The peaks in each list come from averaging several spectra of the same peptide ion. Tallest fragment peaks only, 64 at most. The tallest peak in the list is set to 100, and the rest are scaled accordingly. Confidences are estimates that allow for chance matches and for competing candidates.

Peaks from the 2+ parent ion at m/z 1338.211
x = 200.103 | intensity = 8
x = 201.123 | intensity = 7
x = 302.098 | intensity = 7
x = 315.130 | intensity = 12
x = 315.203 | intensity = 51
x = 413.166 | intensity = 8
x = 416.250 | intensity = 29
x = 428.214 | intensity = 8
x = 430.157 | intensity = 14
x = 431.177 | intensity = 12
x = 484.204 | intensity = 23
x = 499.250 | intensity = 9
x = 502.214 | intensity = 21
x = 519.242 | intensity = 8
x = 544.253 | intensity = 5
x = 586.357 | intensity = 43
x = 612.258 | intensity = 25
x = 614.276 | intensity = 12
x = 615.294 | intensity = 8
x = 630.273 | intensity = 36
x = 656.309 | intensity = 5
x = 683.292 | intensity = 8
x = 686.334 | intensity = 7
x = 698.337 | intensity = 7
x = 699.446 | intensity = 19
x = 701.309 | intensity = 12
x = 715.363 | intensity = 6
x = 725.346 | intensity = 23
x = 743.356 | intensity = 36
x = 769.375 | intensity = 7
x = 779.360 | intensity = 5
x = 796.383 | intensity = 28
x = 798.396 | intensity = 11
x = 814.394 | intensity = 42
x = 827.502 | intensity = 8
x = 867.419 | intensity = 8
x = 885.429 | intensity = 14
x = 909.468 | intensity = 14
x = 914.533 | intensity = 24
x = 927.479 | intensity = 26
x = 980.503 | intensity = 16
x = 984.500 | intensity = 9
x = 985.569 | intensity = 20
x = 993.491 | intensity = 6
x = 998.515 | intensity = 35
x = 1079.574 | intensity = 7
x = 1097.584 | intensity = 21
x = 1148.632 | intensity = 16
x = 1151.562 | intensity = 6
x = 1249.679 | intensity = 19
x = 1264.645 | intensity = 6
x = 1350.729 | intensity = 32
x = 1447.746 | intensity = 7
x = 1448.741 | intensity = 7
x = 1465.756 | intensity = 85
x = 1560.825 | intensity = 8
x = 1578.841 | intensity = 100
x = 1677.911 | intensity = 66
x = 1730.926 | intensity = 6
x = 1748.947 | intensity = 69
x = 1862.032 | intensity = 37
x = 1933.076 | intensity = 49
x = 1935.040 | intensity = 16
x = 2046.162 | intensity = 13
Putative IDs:
  SLDDAQIALAVIN[+0.9840]TTYASQIGLTPAK (99%)
Modified residues: deamidation on N13 | Calculated monoisotopic mass: 2674.4065 Da | Bonds covered: 20 of 25 | Organism: Escherichia coli
Fragment assignments: 315.20 [y3], 416.25 [y4], 586.36 [y6], 699.45 [y7], 827.50 [y8], 914.53 [y9], 985.57 [y10], 1148.63 [y11], 1249.68 [y12], 1350.73 [y13], 1465.76 [y14], 1578.84 [y15], 1677.91 [y16], 1748.95 [y17], 1862.03 [y18], 1933.08 [y19], 2046.16 [y20], 201.12 [b2], 431.18 [b4], 502.21 [b5], 630.27 [b6], 743.36 [b7], 814.39 [b8], 927.48 [b9], 998.52 [b10], 1097.58 [b11], 1447.75 [y14-H2O], 1448.74 [y14-NH3], 1560.83 [y15-H2O], 1730.93 [y17-H2O], 413.17 [b4-H2O], 484.20 [b5-H2O], 612.26 [b6-H2O], 725.35 [b7-H2O], 796.38 [b8-H2O], 909.47 [b9-H2O], 980.50 [b10-H2O], 1079.57 [b11-H2O], 715.36 [a7], 200.10 [internal AQ], 302.10 [internal DDA], 315.13 [internal DAQ], 428.21 [internal DAQI], 430.16 [internal DDAQ]

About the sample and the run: Organism of origin: Escherichia coli. Acquired with HCD fragmentation.